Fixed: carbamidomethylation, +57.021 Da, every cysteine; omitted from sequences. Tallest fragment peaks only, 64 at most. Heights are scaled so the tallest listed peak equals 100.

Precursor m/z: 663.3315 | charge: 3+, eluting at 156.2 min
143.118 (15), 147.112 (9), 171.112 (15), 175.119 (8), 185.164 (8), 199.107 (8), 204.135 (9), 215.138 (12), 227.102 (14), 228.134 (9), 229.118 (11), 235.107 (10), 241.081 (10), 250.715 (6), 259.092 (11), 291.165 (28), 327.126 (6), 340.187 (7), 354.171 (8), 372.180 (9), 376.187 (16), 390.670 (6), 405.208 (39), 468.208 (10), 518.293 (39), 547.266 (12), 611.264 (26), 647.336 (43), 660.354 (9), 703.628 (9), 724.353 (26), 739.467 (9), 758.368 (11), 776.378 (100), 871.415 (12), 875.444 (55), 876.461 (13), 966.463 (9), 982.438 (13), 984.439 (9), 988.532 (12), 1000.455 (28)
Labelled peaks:
| m/z | ion |
|---|---|
| 143.118 | a2 |
| 147.112 | y1 |
| 171.112 | b2 |
| 204.135 | y2 |
| 228.134 | b3 |
| 229.118 | internal-VE |
| 241.081 | internal-EE-H2O |
| 259.092 | internal-EE |
| 291.165 | y3 |
| 405.208 | y4 |
| 518.293 | y5 |
| 647.336 | y6 |
| 758.368 | y7-H2O |
| 776.378 | y7 |
| 871.415 | b10 |
| 875.444 | y8 |
| 982.438 | b11-H2O |
| 988.532 | y9 |
| 1000.455 | b11 |
Leading candidate: VAGTGEGGLEELVEELNSGK (99%)
Modifications: none
Monoisotopic mass: 1986.9746 Da
Backbone bonds with an ion: 12 of 19
Source protein: Drebrin-like protein (Dbnl, Q62418)
Location: 42-61
Taxon: Mus musculus
Residues the ladder does not order: V1-A2, T4-E10

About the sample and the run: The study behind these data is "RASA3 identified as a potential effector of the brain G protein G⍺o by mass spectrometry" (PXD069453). Material from Mus musculus was analysed. The sample: material: whole brain lysate immunoprecipitate; treatment: anti-Gαo IP, GDP; dose: 100 µM nucleotide; extract: gel plug in-gel tryptic digest. Proteolysis was carried out with trypsin. Acquisition details: instrument Q Exactive Plus, fragmentation HCD.